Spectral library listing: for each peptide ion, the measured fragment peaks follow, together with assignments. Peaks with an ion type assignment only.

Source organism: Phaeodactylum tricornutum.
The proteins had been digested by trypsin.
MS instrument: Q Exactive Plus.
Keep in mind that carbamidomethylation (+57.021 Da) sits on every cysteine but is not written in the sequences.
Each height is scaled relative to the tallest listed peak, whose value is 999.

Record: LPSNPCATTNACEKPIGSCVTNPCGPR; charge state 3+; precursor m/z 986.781
211.143	134	b2
240.133	110	int. EK-H2O
258.089	64	int. PC
258.144	19	int. EK
280.164	57	b3-H2O
281.122	93	int. PSN-H2O
290.079	49	int. CE
298.174	65	b3
299.133	162	int. PSN
329.125	72	int. PCA
329.190	24	y3
384.222	46	a4
394.207	69	b4-H2O
395.192	53	b4-NH3
412.216	195	b4
418.173	45	int. CEK
509.272	20	b5
569.247	49	y5-NH3
586.274	202	y5
645.264	21	int. PCATTN
669.300	23	b6
700.311	79	y6
707.829	85	y13++
740.333	40	b7
771.875	73	y14++
801.359	133	y7
841.382	20	b8
900.432	60	y8
916.409	44	y16++
943.418	23	y17-NH3++
1059.476	56	y19++
1060.470	117	y9
1110.003	111	y20++
1127.510	50	b11
1145.515	102	y21++
1147.500	103	y10
1204.517	365	y11
1225.529	21	y22++
1226.543	75	b23-H2O++
1265.074	21	y23-H2O++
1265.557	78	y23-NH3++
1274.069	266	y23++
1317.600	77	y12
1331.088	35	y24++
1374.577	58	y25++
1396.631	19	y13-H2O
1397.625	37	y13-NH3
1414.651	999	y13
1542.733	67	y14
1831.827	43	y16
Estimated confidence: secure